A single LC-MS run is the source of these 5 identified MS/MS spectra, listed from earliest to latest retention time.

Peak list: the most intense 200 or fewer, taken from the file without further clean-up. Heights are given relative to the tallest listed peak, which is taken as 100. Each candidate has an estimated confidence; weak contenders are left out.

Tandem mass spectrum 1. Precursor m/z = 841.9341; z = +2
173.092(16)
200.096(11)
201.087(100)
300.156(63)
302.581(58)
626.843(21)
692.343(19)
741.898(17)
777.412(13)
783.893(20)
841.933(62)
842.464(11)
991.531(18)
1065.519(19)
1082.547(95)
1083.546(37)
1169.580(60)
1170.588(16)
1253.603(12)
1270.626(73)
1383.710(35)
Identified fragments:
- 1082.547: y9
- 1169.580: y10
- 1270.626: y11
- 1383.710: y12
- 741.898: y13^2
- 201.087: b2
- 300.156: b3
- 991.531: b9
- 1065.519: y9-NH3
- 1253.603: y11-NH3
- 173.092: a2
- 841.933: p^2
- 1083.546: y9 M+1
- 1170.588: y10 M+1
Peptide call: AEVLTSPHRPYGNNK (0.90)
Mass error: +0.0 ppm; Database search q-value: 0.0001; Precursor neutral mass: 1681.854 Da

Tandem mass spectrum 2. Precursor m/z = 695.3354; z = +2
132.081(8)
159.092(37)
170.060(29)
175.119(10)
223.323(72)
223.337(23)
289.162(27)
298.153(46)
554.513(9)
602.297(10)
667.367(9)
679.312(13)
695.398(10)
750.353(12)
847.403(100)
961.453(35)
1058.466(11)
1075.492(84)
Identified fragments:
- 175.119: y1
- 289.162: y2
- 679.312: y5
- 750.353: y6
- 847.403: y7
- 961.453: y8
- 1075.492: y9
- 602.297: y10^2
- 1058.466: y9-NH3
- 298.153: b2-NH3
- 159.092: imm W
Peptide call: WKNNPANFENR (0.99)
Mass error: -1.7 ppm; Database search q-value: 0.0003; Precursor neutral mass: 1388.656 Da

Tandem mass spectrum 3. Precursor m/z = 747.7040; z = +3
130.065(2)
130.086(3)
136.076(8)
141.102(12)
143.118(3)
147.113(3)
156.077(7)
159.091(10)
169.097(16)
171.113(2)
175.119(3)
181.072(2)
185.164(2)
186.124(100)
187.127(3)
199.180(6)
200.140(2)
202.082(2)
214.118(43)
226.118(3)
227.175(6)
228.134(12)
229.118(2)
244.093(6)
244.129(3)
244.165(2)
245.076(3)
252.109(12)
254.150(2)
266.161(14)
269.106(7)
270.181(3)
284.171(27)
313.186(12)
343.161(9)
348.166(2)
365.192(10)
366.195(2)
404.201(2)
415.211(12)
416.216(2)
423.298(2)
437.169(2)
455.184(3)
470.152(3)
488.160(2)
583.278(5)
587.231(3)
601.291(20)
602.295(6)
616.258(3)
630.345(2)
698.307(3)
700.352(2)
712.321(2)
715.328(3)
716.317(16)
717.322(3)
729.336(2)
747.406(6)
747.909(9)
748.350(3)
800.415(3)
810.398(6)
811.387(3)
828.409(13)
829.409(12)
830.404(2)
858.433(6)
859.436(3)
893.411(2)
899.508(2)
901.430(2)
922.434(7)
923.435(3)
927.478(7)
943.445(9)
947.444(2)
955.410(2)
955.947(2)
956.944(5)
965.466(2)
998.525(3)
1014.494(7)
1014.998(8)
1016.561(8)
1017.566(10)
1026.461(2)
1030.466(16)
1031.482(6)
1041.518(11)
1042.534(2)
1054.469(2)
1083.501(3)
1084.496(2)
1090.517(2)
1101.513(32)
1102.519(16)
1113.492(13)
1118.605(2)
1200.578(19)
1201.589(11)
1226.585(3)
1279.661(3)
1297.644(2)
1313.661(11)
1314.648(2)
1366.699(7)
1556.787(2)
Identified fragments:
- 147.113: y1
- 284.171: y2
- 1030.466: y8
- 1101.513: y9
- 1200.578: y10
- 1313.661: y11
- 1556.787: y13
- 1014.494: y17^2
- 214.118: b2
- 313.186: b3
- 1041.518: b9
- 130.086: y1-NH3
- 266.161: y2-H2O
- 1083.501: y9-H2O
- 955.947: y16-H2O^2
- 186.124: a2
- 143.118: VA-CO internal
- 171.113: VA internal
- 200.140: VQ-CO internal
- 228.134: VQ internal
- 229.118: ID internal
- 244.093: QD internal
- 244.129: DK internal
- 245.076: DE internal
- 343.161: VQD internal
- 488.160: QDED internal
- 159.091: imm W
- 187.127: a2 M+1
- 1014.998: y17^2 M+1
- 1084.496: y9-H2O M+1
- 1102.519: y9 M+1
- 1201.589: y10 M+1
Peptide call: NVVQDEDKLVAANIDWM(+15.99)HK (0.90); else NVVQDEDKLVAANIDW(+15.99)MHK (0.10)
The site of the modification is ambiguous.
Mass error: +0.3 ppm; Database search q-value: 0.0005; Precursor neutral mass: 2240.090 Da

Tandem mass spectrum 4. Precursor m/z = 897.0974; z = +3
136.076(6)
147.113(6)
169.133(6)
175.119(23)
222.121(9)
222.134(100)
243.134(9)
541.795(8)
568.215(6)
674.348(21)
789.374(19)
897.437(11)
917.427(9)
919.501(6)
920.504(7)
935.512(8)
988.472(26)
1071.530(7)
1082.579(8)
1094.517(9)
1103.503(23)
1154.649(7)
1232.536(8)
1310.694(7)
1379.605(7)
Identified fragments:
- 175.119: y1
- 674.348: y6
- 789.374: y7
- 917.427: y8
- 988.472: y9
- 1103.503: y10
- 1232.536: y11
- 1379.605: y12
- 935.512: b9
- 1082.579: b10
- 541.795: b10^2
- 1310.694: b12
- 169.133: a2
- 136.076: imm Y
Peptide call: VPPRPPGYAFVEFEDAQDAEDAIR (0.90)
Mass error: -4.3 ppm; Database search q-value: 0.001; Precursor neutral mass: 2688.270 Da

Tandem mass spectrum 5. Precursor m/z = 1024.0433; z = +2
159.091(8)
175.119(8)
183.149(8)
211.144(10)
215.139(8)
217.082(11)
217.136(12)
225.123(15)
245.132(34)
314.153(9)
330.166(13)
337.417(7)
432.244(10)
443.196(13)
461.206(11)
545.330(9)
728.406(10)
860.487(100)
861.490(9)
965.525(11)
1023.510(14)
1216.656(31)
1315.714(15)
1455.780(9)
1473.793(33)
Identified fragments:
- 432.244: y4
- 545.330: y5
- 860.487: y8
- 1216.656: y11
- 1315.714: y12
- 1473.793: y14
- 245.132: b2
- 461.206: b4
- 1455.780: y14-H2O
- 314.153: b3-H2O
- 443.196: b4-H2O
- 217.136: a2
- 183.149: IP-CO internal
- 211.144: IP internal
- 217.082: SE internal
- 330.166: LSE internal
- 861.490: y8 M+1
Peptide call: MLSEIGTVENIPAFIEGVK (0.90)
Mass error: +0.6 ppm; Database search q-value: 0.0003; Precursor neutral mass: 2046.072 Da

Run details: Species sampled: Cajanus cajan. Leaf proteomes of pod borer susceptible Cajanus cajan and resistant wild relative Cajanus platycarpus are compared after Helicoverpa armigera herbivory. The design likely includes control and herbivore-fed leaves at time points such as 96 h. Conditions of this sample: material: leaf. Proteolysis: trypsin. Instrument for these spectra: Q Exactive HF.